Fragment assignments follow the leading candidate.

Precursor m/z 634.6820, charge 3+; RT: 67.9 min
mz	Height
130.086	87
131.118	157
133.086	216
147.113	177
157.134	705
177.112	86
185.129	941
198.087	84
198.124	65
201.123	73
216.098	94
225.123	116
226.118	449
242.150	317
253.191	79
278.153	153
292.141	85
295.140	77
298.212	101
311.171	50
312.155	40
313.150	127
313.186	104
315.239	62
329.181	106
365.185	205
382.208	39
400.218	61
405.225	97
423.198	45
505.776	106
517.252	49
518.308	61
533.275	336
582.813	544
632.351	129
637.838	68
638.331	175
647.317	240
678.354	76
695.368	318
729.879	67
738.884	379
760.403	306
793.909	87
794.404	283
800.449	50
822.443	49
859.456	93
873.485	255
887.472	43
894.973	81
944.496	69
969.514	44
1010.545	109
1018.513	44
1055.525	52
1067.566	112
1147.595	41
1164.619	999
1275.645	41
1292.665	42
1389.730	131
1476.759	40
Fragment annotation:
y1-NH3+: 130.09
y1+: 147.11
a2+: 157.13
b2+: 185.13
internal QS-H2O: 198.09
internal PQ-CO: 198.12
internal QS: 216.10
internal PQ: 226.12
internal LQ: 242.15
y2+: 278.15
internal PGH: 292.14
internal QSP-H2O: 295.14
b3+: 298.21
internal LQS-H2O: 311.17
internal QSP: 313.15
internal ALQ: 313.19
internal LQS: 329.18
y3+: 365.19
internal ALQS: 400.22
internal PGHI: 405.23
y9++: 505.78
internal PQPGH: 517.25
internal PGHII: 518.31
y5+: 533.28
y11++: 582.81
internal PGHIIN: 632.35
y12-H2O++: 637.84
y12-NH3++: 638.33
y6+: 647.32
y13++: 695.37
y14-H2O++: 729.88
y14++: 738.88
y7+: 760.40
y15-H2O++: 793.91
y15-NH3++: 794.40
y16++: 859.46
y8+: 873.49
y17++: 894.97
y9+: 1010.55
y10+: 1067.57
y11-NH3+: 1147.60
y11+: 1164.62
y12-NH3+: 1275.65
y12+: 1292.67
y13+: 1389.73
y14+: 1476.76
Peptide matches: {"IALQSPQPGHIINPASMK": "very high, 99%"}
Mods: none | Formula: C84H140N24O24S | Precursor mass error: +2.6 ppm | Intensity explained: 87% | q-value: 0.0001 | Order not fixed by the main ion series: P14-A15

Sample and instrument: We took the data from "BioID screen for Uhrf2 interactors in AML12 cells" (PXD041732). Biological source: Mus musculus. The study asks which proteins interact with the ubiquitin ligase Uhrf2 in hepatocytes, since Uhrf2 regulates liver regeneration. AML12 cells with doxycycline-inducible Uhrf2-BioID were biotin-labelled, some also treated with the proteasome inhibitor MG-132, and biotinylated proteins were pulled down with streptavidin for mass spectrometry. Sample conditions: strain: AML12; material: hepatocyte cell line cells; genotype: doxycycline-inducible Uhrf2-BioID; treatment: doxycycline + MG-132; dose: doxycycline 10 ug/ml, MG-132 5 uM; medium: DMEM, 10% FBS, 1% penicillin/streptomycin, 50 uM biotin; extract: streptavidin pull-down of biotinylated proteins. Digest: trypsin. Instrument used: Q Exactive HF.